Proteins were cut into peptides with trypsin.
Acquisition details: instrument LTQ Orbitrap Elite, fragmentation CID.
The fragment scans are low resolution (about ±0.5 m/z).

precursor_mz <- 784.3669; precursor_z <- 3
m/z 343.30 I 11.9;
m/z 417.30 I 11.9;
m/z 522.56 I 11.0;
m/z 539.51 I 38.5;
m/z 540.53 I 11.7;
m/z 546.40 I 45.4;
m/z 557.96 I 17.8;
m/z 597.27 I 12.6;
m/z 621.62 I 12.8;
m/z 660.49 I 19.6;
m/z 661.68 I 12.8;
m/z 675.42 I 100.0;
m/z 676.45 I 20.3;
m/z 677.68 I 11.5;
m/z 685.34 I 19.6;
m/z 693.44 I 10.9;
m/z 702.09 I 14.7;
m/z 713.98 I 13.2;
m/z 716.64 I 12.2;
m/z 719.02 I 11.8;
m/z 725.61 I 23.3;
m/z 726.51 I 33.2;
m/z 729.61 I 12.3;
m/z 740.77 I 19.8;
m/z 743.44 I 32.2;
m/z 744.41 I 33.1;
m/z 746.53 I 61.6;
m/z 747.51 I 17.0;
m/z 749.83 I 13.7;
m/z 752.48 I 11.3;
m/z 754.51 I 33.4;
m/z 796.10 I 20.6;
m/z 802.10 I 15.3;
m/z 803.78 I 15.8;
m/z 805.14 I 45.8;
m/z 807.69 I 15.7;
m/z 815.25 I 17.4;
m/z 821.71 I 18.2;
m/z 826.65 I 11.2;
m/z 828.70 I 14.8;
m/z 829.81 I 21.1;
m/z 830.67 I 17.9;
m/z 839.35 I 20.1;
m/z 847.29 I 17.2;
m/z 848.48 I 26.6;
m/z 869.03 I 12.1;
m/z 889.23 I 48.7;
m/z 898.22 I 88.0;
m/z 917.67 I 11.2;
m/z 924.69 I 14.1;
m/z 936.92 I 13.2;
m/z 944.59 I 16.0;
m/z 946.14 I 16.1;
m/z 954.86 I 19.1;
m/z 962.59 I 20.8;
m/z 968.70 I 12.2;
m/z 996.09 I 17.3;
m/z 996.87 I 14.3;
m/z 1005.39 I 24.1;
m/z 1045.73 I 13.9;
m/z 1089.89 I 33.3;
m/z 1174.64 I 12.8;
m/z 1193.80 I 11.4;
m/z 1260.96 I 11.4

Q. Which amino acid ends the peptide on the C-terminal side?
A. The residue is arginine (R).

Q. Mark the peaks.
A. {"y3+": 417.30, "y4+": 546.40, "y5+": 675.42, "y6+": 746.53, "y8+": 962.59, "y13++": 754.51, "y14++": 805.14, "y15++": 898.22, "y16++": 954.86, "y17++": 1005.39, "b3+": 343.30, "b6+": 743.44, "b14++": 803.78, "y10-H2O+": 1174.64, "y5+ M+1": 676.45, "y6+ M+1": 747.51}

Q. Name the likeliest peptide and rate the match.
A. DNLTLWTSDITEDTAEEEIR 99%

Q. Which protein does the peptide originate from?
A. 14-3-3 domain-containing protein (LOC123189447, A0A096UL77, Triticum aestivum), residues 233 to 252; the same sequence is also encoded elsewhere (other genes: 2).

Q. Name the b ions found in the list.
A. b3, b6 and b14.

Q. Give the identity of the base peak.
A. m/z: 675.42 | Ion: y5+ | Description: the last 5 residues (EEEIR), charge 1+